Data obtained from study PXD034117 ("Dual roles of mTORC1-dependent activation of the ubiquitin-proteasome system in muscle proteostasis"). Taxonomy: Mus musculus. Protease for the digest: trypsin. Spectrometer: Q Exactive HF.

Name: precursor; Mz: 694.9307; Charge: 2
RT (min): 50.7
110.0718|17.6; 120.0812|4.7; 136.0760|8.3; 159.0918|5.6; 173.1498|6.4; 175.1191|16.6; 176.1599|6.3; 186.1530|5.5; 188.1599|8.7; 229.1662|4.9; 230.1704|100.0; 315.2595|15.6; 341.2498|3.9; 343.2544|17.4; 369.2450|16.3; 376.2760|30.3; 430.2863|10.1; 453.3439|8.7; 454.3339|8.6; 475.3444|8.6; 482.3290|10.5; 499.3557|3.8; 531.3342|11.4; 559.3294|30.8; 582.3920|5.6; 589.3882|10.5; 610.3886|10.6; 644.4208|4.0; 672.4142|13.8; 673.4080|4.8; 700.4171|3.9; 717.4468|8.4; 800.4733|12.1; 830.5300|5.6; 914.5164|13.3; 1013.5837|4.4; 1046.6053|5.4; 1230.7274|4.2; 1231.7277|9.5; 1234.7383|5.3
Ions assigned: 230.1704 tag ion, 315.2595 a1, 343.2544 b1, 376.2760 y1, 430.2863 b2, 475.3444 y2, 531.3342 a3, 559.3294 b3, 589.3882 y3, 644.4208 a4, 672.4142 b4, 700.4171 y4-NH3, 717.4468 y4, 800.4733 b5, 830.5300 y5, 914.5164 b6, 1013.5837 b7, 1046.6053 y7
Matches:
1) [+229.1629]-LSEIQNVK[+229.1629] | high
Modifications: a TMT 6/10/11-plex tag on the N-terminus and a TMT 6/10/11-plex tag on K8
Elemental formula: C56[13C]8H111N13[15N]2O18
Monoisotopic mass: 1387.8441 Da
Precursor mass error: +2.0 ppm
Share of listed intensity explained: 63%
Bond coverage: 7 of 7
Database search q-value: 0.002
Neutral mass: 1387.847 Da
Stretches of unproven order: none